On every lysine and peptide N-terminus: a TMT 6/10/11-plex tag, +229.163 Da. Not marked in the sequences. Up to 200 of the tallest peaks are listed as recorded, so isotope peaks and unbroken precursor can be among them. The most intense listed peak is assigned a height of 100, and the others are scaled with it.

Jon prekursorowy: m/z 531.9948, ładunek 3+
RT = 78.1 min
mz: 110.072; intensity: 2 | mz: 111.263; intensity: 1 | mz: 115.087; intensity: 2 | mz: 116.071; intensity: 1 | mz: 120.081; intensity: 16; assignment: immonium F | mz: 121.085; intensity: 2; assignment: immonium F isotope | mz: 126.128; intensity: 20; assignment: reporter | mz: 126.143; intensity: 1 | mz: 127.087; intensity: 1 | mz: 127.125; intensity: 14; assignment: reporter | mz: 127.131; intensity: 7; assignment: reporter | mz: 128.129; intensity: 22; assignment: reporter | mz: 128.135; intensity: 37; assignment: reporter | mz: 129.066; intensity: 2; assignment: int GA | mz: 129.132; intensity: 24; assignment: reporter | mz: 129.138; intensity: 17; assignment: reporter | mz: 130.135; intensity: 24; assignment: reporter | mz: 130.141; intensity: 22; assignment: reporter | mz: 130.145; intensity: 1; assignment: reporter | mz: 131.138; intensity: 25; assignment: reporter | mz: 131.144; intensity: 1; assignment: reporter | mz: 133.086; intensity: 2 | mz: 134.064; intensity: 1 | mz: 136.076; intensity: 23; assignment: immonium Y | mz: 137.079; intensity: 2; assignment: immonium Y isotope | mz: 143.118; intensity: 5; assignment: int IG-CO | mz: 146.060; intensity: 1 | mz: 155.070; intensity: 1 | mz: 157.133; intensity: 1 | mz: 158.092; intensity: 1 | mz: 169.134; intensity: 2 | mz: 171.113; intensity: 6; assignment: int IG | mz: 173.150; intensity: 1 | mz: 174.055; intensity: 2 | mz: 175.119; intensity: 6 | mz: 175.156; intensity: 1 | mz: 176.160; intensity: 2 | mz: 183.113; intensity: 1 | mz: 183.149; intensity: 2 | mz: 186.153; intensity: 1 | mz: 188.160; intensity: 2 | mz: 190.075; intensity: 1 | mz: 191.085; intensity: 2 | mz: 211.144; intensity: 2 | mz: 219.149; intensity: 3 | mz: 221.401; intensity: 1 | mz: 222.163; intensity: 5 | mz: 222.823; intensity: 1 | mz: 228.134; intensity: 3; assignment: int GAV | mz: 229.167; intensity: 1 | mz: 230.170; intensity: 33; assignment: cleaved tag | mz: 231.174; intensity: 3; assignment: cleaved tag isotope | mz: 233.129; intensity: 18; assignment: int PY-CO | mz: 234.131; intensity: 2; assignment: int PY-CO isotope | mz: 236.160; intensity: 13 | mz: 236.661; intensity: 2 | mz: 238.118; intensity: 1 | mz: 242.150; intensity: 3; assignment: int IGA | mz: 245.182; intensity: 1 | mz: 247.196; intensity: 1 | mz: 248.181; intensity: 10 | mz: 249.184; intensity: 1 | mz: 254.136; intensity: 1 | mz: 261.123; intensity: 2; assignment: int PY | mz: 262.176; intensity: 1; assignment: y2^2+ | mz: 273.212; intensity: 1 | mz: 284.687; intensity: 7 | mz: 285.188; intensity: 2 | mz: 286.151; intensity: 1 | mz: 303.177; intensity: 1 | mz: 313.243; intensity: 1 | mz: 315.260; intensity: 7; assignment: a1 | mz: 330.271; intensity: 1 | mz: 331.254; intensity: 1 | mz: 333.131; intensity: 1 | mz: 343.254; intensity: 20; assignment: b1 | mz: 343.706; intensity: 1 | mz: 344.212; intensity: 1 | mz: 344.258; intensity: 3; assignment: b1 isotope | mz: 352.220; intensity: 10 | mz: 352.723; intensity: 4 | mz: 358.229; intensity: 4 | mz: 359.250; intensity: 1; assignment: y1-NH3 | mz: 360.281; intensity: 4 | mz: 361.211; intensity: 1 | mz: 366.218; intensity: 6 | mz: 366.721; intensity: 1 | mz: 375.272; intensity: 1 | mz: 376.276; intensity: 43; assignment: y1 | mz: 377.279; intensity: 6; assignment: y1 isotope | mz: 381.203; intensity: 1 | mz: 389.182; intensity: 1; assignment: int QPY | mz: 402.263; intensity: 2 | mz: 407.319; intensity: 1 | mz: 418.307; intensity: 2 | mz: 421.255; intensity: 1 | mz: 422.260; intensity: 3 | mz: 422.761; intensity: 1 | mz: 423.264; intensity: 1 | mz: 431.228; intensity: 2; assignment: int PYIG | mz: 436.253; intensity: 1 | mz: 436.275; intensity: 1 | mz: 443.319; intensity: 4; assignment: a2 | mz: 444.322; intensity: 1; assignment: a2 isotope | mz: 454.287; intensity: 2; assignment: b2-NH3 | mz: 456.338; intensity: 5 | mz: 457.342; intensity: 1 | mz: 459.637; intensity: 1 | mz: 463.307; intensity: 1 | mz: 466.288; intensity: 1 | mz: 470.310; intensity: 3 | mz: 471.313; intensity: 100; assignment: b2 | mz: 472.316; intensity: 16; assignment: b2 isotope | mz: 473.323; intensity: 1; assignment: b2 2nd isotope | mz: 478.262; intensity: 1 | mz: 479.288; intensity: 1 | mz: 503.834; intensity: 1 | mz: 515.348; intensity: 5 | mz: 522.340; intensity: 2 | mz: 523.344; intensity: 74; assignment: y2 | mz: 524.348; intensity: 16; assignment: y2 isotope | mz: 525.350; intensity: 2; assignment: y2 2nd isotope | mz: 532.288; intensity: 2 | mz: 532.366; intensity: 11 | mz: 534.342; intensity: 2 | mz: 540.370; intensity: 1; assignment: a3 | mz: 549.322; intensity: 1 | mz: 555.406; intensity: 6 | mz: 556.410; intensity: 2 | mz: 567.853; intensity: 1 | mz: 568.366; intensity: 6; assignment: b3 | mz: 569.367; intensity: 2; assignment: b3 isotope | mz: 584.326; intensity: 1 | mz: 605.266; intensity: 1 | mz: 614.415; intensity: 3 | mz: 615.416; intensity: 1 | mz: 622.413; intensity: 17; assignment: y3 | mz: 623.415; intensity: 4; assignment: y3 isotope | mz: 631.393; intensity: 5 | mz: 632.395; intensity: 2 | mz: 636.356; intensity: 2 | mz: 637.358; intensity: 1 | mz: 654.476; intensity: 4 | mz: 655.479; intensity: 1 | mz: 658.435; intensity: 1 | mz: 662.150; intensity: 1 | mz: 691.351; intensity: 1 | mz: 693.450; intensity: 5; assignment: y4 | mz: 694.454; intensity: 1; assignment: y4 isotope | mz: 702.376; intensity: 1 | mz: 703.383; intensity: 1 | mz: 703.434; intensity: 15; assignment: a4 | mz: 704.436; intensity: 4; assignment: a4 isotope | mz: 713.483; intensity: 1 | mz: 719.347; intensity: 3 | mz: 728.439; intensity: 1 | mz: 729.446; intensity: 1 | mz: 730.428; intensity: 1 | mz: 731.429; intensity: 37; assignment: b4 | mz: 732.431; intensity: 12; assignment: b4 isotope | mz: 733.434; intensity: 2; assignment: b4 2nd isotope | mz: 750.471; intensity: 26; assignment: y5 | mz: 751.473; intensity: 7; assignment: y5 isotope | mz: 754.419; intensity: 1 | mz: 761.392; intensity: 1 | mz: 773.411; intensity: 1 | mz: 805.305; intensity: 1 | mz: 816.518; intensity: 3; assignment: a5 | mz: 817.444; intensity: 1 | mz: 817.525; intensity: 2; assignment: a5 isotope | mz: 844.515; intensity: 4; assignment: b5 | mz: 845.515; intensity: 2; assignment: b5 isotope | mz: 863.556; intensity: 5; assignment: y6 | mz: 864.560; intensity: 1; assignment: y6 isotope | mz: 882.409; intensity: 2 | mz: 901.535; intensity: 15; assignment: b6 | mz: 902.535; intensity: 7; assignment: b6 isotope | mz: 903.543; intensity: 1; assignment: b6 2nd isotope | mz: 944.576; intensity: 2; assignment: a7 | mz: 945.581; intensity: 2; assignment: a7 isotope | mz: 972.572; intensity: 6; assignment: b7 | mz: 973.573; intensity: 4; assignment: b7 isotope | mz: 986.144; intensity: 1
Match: IQPYIGAVFK
P(correct): 99%
Other possibilities: n/a
Formula: C72[13C]8H126N14[15N]2O17 | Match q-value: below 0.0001 | Protein: Enoyl reductase (ER) domain-containing protein (LOC100062369, F7CZS1) | Protein positions: 316-325

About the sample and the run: The material is from Equus caballus. The sample: strain: Warmblood; material: gluteus medius muscle; mixed groups: myofibrillar myopathy and control horses in one TMT10 set; extract: RIPA buffer protein extract, tryptic peptides. Proteins were digested with trypsin. Recorded on Q Exactive HF.